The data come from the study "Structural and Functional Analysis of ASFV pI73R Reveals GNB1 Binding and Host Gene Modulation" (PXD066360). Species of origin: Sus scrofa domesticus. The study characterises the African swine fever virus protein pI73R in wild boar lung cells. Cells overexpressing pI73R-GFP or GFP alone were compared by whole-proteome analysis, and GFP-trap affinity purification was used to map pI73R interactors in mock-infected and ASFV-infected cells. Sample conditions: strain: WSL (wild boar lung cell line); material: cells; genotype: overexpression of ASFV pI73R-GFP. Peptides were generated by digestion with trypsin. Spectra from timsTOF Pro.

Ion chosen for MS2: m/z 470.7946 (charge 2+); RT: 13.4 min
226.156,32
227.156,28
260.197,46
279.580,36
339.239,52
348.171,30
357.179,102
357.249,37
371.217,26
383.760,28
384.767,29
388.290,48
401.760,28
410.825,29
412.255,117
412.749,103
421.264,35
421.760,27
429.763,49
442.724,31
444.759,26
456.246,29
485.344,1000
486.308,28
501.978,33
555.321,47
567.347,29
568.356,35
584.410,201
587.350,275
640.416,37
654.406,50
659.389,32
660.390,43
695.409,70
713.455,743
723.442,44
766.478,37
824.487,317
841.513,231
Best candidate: VQEVPKLK - firm
Modified residues: none
Elemental formula: C43H77N11O12
Precursor mass error: -0.7 ppm
Matched intensity: 72%
Bond coverage: 6 of 7
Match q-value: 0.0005
Ions assigned:
ion	m/z
y4+	485.344
y6+	713.455
y7-NH3+	824.487
y7+	841.513
y5+	584.410
y7-H2O++	412.255
y7-NH3++	412.749
b3+	357.179
int PKL	339.239
y3+	388.290
y2+	260.197
y7++	421.264
int PK	226.156
b4+	456.246